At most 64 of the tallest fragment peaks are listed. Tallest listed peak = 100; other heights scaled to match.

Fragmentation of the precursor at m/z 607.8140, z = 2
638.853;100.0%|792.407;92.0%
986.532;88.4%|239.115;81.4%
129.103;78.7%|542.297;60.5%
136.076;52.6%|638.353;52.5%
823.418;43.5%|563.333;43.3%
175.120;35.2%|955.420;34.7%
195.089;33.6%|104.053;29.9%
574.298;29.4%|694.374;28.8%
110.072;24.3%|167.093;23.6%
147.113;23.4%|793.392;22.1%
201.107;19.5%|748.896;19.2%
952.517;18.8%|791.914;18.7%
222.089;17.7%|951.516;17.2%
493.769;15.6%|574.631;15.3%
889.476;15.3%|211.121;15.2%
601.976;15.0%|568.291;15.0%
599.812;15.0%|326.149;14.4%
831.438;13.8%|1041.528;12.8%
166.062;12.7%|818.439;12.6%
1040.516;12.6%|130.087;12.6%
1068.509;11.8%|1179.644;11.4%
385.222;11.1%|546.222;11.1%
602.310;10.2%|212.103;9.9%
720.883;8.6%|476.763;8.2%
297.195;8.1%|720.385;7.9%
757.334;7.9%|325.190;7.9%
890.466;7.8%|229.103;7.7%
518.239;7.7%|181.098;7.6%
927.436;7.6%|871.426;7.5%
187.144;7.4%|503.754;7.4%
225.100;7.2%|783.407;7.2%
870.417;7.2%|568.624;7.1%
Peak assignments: y1 at 175.120, y8 at 818.439, y9 at 889.476, y10 at 986.532, y10^2 at 493.769, y11^2 at 542.297, b2 at 229.103, b11 at 1040.516, a2 at 201.107, imm(M) at 104.053, b11 13C at 1041.528
Proposed peptide: MPPASAEGTVVR
Chance of being right: 90%
Alternative assignments: none
Modified residues: none | Formula: C51H87N15O17S | Calculated mass: 1213.6125 Da | Precursor mass error: +0.8 ppm | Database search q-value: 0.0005 | Species: Acididesulfobacillus acetoxydans | Order taken from the database: S5-V11
Looks chimeric with: THSGYPGGLKEMPYKR (3+), giving b2 at 239.115, b3 at 326.149, y4 at 563.333, y5 at 694.374, b8 at 757.334, y6 at 823.418, b9 at 870.417, y7 at 951.516

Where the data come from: Taxonomy: Acididesulfobacillus acetoxydans. Sample details: strain: DSM 29876; material: cells; medium: anoxic basal medium with glycerol and yeast extract; time: mid-exponential phase; treatment: nitrate as electron acceptor (20 mM nitrate). Peptides were generated by digestion with trypsin. Acquisition: HCD on Orbitrap Exploris 480.